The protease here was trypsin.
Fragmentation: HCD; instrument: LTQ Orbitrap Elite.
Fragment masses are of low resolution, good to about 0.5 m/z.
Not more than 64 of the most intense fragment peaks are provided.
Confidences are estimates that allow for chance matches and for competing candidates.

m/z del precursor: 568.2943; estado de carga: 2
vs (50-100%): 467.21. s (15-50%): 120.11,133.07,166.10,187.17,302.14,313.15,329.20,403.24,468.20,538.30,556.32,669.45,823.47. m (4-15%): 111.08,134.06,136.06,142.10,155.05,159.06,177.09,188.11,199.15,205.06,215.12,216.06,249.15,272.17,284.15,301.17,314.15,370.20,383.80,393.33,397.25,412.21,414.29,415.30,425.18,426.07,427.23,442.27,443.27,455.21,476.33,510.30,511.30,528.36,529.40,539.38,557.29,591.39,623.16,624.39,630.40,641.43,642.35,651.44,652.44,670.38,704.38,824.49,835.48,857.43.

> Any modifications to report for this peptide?
Yes. Modification(s): oxidation on M11.

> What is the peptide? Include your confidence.
ITGGLGGLPGM[+15.9949]F (very high, 99%)

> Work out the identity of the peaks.
166.10 y(1) | 313.15 y(2) | 370.20 y(3) | 467.21 y(4) | 215.12 b(2) | 272.17 b(3) | 329.20 b(4) | 442.27 b(5) | 556.32 b(7) | 669.45 b(8) | 823.47 b(10) | 538.30 b(7)-H2O | 651.44 b(8)-H2O | 187.17 a(2) | 301.17 a(4) | 414.29 a(5) | 528.36 a(7) | 641.43 a(8) | 120.11 immonium F | 468.20 y(4) iso1 | 539.38 b(7)-H2O iso1 | 557.29 b(7) iso1 | 652.44 b(8)-H2O iso1 | 670.38 b(8) iso1 | 824.49 b(10) iso1

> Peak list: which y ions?
y1, y2, y3 and y4.

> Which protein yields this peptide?
Nucleoid-associated protein Ccel_0243 (Ccel_0243, B8I550, Ruminiclostridium cellulolyticum), residues 104 to 115.

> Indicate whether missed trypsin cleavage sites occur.
No.